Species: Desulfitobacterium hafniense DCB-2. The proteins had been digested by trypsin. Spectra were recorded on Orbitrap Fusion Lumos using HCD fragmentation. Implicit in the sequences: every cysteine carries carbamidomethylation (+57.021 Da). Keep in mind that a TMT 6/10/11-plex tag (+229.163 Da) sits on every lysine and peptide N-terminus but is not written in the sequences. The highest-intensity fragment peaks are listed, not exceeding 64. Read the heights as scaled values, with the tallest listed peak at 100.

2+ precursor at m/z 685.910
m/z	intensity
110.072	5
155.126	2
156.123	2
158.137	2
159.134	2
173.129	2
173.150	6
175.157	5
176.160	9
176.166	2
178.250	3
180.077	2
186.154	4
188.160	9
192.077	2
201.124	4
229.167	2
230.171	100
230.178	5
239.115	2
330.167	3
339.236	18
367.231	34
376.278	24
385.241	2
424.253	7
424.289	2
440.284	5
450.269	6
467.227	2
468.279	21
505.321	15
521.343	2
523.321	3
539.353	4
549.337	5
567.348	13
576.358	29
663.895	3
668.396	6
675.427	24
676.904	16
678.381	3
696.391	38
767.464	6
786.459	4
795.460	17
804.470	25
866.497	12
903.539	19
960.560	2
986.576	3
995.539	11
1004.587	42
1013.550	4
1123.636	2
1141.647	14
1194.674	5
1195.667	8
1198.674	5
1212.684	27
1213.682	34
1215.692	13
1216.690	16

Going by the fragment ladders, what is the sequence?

A neutral mass of 1369.805 Da follows from the precursor at m/z 685.910 with charge 2+.

y ladder, starting at 19.018 for water plus a proton, read from the C-terminus:
y1 376.278: +357.260 = K(+229.16)
y2 505.321: +129.043 = E
y3 576.358: +71.037 = A
y4 675.427: +99.069 = V
y5 804.470: +129.043 = E
y6 903.539: +99.069 = V
y7 1004.587: +101.048 = T
Step from the last y ion to MH+: 366.23 = H with the terminal +229.16

b series, read from the N-terminus, starting from a proton (1.007):
b1 367.231: +366.224 = H with the terminal +229.16
b2 468.279: +101.048 = T
b3 567.348: +99.069 = V
b4 696.391: +129.043 = E
b5 795.460: +99.069 = V
b6 866.497: +71.037 = A
b7 995.539: +129.042 = E
Mass difference, last b ion to MH+ minus H2O: 357.26 = K(+229.16)

The assignment is HTVEVAEK, and calculation gives its mass as 1369.797 Da.

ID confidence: 99%
Peak identities:
mz,ion
110.072,imm(H)
173.129,int. TV-CO
201.124,int. TV
230.171,tag ion
330.167,int. TVE
339.236,a1
367.231,b1
376.278,y1
440.284,a2
450.269,b2-H2O
468.279,b2
505.321,y2
539.353,a3
549.337,b3-H2O
567.348,b3
576.358,y3
668.396,a4
675.427,y4
676.904,prec-H2O(2+)
678.381,b4-H2O
696.391,b4
767.464,a5
786.459,y5-H2O
795.460,b5
804.470,y5
866.497,b6
903.539,y6
986.576,y7-H2O
995.539,b7
1004.587,y7